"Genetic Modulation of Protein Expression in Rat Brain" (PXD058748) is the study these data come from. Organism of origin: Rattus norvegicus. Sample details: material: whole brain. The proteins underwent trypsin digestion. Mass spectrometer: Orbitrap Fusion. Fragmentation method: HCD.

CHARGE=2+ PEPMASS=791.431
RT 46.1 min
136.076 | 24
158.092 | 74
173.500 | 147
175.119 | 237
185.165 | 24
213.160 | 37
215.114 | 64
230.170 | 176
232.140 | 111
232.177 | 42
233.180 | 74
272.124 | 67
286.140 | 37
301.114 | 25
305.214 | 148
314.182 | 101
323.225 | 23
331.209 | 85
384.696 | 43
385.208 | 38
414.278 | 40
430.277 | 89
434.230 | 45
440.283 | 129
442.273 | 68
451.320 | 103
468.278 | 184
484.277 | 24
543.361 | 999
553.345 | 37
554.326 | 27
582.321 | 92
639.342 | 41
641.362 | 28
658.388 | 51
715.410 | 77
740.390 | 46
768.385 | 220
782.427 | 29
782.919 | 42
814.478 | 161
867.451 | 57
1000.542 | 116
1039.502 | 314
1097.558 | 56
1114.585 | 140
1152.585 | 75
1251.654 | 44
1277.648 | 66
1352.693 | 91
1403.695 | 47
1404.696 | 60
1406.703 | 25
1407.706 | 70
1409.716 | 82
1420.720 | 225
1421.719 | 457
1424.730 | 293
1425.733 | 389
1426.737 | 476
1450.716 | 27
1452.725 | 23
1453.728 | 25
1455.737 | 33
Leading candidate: (tmtpro)-YNGEVGDIVVGR
P(correct): 99%
Other contenders: none close
Theoretical neutral mass: 1580.8483 Da | Intensity explained: 56% | Backbone bonds with an ion: 11 of 11 | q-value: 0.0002 | Protein: Exosome complex component RRP4 (Exosc2, A6JU28) | Location: 76-87 | Precursor neutral mass: 1580.847 Da | Order not shown by the fragments: none
Fragment ions:
136.076 | 24 imm Y
158.092 | 74 y1-NH3
173.500 | 147 none
175.119 | 237 y1
185.165 | 24 internal IV-CO
213.160 | 37 internal IV
215.114 | 64 y2-NH3
230.170 | 176 none
232.140 | 111 y2
232.177 | 42 none
233.180 | 74 none
272.124 | 67 internal VGD
286.140 | 37 internal GEV
301.114 | 25 internal NGE
305.214 | 148 tag ion
314.182 | 101 y3-NH3
323.225 | 23 none
331.209 | 85 y3
384.696 | 43 none
385.208 | 38 internal VGDI
414.278 | 40 none
430.277 | 89 y4
434.230 | 45 none
440.283 | 129 a1
442.273 | 68 none
451.320 | 103 none
468.278 | 184 b1
484.277 | 24 none
543.361 | 999 y5
553.345 | 37 none
554.326 | 27 a2
582.321 | 92 b2
639.342 | 41 b3
641.362 | 28 y6-NH3
658.388 | 51 y6
715.410 | 77 y7
740.390 | 46 a4
768.385 | 220 b4
782.427 | 29 prec-H2O^2
782.919 | 42 prec-NH3^2
814.478 | 161 y8
867.451 | 57 b5
1000.542 | 116 y10
1039.502 | 314 b7
1097.558 | 56 y11-NH3
1114.585 | 140 y11
1152.585 | 75 b8
1251.654 | 44 b9
1277.648 | 66 none
1352.693 | 91 none
1403.695 | 47 none
1404.696 | 60 none
1406.703 | 25 none
1407.706 | 70 none
1409.716 | 82 none
1420.720 | 225 none
1421.719 | 457 none
1424.730 | 293 none
1425.733 | 389 none
1426.737 | 476 none
1450.716 | 27 none
1452.725 | 23 none
1453.728 | 25 none
1455.737 | 33 none